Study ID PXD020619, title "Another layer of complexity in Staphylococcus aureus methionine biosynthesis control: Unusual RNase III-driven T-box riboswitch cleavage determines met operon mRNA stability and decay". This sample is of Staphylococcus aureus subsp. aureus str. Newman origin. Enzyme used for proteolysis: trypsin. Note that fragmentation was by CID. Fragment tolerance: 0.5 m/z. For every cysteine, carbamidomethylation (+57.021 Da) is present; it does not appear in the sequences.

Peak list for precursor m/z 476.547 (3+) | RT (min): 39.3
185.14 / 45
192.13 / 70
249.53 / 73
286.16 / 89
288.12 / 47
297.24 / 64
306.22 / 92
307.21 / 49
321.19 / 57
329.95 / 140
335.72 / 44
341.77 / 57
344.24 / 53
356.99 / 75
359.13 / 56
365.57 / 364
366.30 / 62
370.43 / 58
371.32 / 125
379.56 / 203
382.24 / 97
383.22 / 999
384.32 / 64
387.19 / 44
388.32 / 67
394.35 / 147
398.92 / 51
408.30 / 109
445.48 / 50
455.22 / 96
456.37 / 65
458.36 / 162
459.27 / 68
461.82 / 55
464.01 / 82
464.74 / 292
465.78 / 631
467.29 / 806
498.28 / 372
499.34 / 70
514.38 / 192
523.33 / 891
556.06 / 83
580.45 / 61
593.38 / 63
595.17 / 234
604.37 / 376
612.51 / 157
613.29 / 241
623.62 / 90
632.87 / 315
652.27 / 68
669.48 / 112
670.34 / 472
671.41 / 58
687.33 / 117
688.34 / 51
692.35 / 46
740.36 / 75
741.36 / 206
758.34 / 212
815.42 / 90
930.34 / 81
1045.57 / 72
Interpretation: YGPHTMAGDDPTR[Label:13C(6)15N(4)] (99%)
Molecular formula: C53[13C]6H88N14[15N]4O21S
Monoisotopic mass: 1426.6175 Da
Matched intensity: 62%
Backbone bonds with an ion: 11 of 12
From protein: Pyruvate dehydrogenase E1 component subunit alpha (pdhA, P60089)
Protein positions: 270-282
Organism: Staphylococcus aureus
Order not fixed by the main ion series: T5-M6
Interpreted peaks:
| m/z | ion |
|---|---|
| 185.14 | y1 |
| 192.13 | y3^2+ |
| 286.16 | y2 |
| 344.24 | b6^2+ |
| 366.30 | y3-NH3 |
| 371.32 | y7^2+ |
| 379.56 | b7^2+ |
| 383.22 | y3 |
| 384.32 | y3 iso1 |
| 408.30 | b8^2+ |
| 455.22 | b4 |
| 465.78 | b9^2+ |
| 498.28 | y4 |
| 499.34 | y4 iso1 |
| 514.38 | b10-H2O^2+ |
| 523.33 | b10^2+ |
| 556.06 | y10^2+ |
| 604.37 | y11^2+ |
| 613.29 | y5 |
| 632.87 | y12^2+ |
| 652.27 | y6-H2O |
| 670.34 | y6 |
| 671.41 | y6 iso1 |
| 687.33 | b6 |
| 688.34 | b6 iso1 |
| 740.36 | b7-H2O |
| 741.36 | y7 |
| 758.34 | b7 |
| 815.42 | b8 |
| 930.34 | b9 |